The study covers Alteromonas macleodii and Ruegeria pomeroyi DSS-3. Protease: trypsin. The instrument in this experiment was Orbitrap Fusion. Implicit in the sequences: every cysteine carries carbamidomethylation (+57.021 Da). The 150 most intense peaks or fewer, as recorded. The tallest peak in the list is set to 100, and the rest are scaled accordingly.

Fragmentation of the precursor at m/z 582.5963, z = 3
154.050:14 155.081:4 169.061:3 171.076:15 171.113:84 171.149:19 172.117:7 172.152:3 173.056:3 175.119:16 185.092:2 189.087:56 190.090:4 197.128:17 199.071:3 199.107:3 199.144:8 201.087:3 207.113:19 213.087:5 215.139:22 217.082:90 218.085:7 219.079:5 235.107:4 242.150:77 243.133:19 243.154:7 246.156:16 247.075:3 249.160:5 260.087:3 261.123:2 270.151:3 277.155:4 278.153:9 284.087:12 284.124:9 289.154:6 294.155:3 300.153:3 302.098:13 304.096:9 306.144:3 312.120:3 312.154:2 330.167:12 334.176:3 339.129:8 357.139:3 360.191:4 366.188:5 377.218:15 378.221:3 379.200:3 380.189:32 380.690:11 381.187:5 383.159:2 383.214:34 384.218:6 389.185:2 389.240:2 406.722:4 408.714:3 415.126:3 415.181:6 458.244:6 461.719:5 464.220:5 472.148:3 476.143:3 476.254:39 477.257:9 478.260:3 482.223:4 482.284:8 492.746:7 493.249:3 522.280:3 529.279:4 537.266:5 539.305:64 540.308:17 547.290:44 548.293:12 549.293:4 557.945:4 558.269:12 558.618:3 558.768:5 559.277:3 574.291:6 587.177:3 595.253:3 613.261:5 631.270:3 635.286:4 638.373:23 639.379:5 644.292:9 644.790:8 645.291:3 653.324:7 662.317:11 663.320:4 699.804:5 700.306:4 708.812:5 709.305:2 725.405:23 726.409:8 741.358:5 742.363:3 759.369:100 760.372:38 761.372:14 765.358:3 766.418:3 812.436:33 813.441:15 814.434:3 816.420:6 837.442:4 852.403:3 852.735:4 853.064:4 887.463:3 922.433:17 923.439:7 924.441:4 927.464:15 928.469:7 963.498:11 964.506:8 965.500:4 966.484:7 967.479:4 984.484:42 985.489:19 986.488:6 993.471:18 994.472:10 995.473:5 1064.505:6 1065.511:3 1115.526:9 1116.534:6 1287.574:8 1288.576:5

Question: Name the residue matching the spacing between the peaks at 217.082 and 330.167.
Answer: The step is 113.085; leucine or isoleucine (L/I) has residue mass 113.084 and matches it.

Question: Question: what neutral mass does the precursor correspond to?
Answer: 1744.767 Da, i.e. (m/z − 1.00728) × 3.

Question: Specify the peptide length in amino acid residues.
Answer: 17 residues long.

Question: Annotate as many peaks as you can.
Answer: 175.119 [y1], 246.156 [y2], 383.214 [y3], 482.284 [y4], 539.305 [y5], 638.373 [y6], 725.405 [y7], 812.436 [y8], 406.722 [y8^2+], 927.464 [y9], 984.484 [y10], 492.746 [y10^2+], 1115.526 [y11], 558.269 [y11^2+], 1287.574 [y13], 644.292 [y13^2+], 708.812 [y14^2+], 765.358 [y15^2+], 217.082 [b2], 330.167 [b3], 366.188 [y3-NH3], 522.280 [y5-NH3], 966.484 [y10-H2O], 635.286 [y13-H2O^2+], 699.804 [y14-H2O^2+], 199.071 [b2-H2O], 312.154 [b3-H2O], 189.087 [a2], 260.087 [internal-GDS], 284.087 [internal-EGD-H2O], 294.155 [internal-GVH], 300.153 [internal-LEG], 302.098 [internal-EGD], 304.096 [internal-GDM], 415.181 [internal-LEGD], 190.090 [a2 isotope], 218.085 [b2 isotope], 384.218 [y3 isotope], 493.249 [y10^2+ isotope], 540.308 [y5 isotope], 558.768 [y11^2+ isotope], 639.379 [y6 isotope], 644.790 [y13^2+ isotope], 645.291 [y13^2+ 2nd isotope], 700.306 [y14-H2O^2+ isotope], 726.409 [y7 isotope], 813.441 [y8 isotope], 928.469 [y9 isotope], 967.479 [y10-H2O isotope], 985.489 [y10 isotope], 986.488 [y10 2nd isotope], 1116.534 [y11 isotope], 1288.576 [y13 isotope]

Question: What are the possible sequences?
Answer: SELEGDMGDSSVGVHAR
Conf.: 0.99
Apparently also in the isolation window: VAAYPDAPTMK, charge 2, m/z 582.29; its peaks: 171.113 [b2], 242.150 [b3], 278.153 [y2], 379.200 [y3], 476.254 [y4], 547.290 [y5], 662.317 [y6], 759.369 [y7], 922.433 [y8], 993.471 [y9], 1064.505 [y10]